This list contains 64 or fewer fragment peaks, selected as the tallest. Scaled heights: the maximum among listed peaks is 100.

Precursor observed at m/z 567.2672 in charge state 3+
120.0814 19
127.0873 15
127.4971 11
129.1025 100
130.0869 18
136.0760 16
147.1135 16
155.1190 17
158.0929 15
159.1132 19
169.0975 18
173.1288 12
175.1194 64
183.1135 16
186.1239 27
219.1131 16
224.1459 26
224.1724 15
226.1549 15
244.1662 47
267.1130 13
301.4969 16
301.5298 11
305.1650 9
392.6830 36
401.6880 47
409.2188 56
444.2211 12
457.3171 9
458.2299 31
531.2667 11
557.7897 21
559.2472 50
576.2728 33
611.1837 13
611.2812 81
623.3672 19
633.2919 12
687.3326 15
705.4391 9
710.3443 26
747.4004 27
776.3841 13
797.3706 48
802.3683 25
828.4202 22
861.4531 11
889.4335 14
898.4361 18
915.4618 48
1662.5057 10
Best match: [Carbamidomethyl]-RTEDKDTSVSDSFR
Chance of being right: 0.65
Next best: RTE[Carbamidomethyl]DKDTSVSDSFR 0.10
These differ only in where the modification sits.
Neutral mass: 1698.780 Da
Marked peaks (best match):
mz,ion
120.0814,imm(F)
158.0929,b2 2+
175.1194,y1
305.1650,y2-NH3
392.6830,b6-H2O 2+
401.6880,b6 2+
409.2188,y3
444.2211,b3
559.2472,b4
611.2812,y5
687.3326,b5
710.3443,y6
797.3706,y7
802.3683,b6
898.4361,y8

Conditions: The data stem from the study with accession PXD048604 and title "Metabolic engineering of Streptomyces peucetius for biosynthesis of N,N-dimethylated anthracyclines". This sample is of Streptomyces peucetius subsp. caesius origin. Proteins were proteolysed with trypsin. Fragmentation by HCD; spectra measured on Q Exactive HF.